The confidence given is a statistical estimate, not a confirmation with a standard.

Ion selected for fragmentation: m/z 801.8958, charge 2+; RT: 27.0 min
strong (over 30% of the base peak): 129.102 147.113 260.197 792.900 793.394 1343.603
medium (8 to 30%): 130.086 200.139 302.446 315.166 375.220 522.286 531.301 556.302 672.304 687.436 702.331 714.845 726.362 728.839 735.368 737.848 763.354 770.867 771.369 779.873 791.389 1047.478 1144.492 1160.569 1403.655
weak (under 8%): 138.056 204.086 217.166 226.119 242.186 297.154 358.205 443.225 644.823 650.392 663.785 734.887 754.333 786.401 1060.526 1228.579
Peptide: no peptide assigned
Precursor neutral mass: 1601.777 Da

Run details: The sample material stems from Homo sapiens. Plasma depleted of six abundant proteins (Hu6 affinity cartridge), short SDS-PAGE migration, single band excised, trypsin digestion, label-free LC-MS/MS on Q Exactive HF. Experimental condition: material: depleted plasma; treatment: adalimumab; clinical group: axial spondyloarthritis, non-responder. Digestion of the proteins employed trypsin. For these measurements the instrument was Q Exactive HF.